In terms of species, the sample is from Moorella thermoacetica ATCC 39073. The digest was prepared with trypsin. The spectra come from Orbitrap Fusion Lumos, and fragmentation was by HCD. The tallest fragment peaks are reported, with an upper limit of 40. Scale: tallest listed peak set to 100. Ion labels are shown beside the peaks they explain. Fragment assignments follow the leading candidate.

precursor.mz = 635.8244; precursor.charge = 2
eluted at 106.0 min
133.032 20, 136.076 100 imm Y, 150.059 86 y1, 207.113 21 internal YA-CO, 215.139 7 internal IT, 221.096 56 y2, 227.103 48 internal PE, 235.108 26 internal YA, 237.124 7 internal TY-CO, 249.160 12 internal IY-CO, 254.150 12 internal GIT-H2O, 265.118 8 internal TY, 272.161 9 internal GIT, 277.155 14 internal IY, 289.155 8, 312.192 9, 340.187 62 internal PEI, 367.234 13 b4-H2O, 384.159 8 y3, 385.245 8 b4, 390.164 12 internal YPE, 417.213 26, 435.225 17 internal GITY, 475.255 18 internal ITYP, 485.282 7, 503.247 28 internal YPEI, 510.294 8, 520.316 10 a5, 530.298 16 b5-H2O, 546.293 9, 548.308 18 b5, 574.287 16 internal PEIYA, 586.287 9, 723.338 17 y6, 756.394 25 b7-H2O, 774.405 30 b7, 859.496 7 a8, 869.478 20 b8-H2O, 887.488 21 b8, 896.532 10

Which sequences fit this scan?
  LGITYPEIYAM (confidence 0.98)

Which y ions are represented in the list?
y1, y2, y3 and y6.

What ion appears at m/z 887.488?
The ion at m/z 887.488 is b8, corresponding to the first 8 residues (LGITYPEI), charge 1+.

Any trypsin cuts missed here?
Missed cleavages: none.